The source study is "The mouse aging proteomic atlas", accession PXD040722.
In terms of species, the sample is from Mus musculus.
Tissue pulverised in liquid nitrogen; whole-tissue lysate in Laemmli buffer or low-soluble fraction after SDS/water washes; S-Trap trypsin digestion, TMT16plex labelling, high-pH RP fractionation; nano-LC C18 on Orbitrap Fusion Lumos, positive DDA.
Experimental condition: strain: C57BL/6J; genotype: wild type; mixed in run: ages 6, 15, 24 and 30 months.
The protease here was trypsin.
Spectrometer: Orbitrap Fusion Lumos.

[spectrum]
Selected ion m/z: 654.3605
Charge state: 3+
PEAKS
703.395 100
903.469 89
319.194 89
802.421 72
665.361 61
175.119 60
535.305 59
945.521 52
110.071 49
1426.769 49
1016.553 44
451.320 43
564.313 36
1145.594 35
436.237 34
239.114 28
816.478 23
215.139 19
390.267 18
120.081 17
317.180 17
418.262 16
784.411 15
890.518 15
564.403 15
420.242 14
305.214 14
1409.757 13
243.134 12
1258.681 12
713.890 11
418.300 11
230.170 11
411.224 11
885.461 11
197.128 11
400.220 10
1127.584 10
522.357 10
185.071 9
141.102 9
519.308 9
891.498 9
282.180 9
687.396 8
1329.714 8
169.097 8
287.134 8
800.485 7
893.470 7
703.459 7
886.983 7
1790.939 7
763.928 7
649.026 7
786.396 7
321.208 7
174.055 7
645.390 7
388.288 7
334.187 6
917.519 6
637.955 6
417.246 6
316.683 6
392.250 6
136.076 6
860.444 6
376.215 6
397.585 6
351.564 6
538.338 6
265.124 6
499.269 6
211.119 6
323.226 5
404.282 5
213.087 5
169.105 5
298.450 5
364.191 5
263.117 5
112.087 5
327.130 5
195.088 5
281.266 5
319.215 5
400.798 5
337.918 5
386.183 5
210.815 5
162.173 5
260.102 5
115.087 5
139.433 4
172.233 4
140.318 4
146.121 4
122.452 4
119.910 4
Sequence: unidentified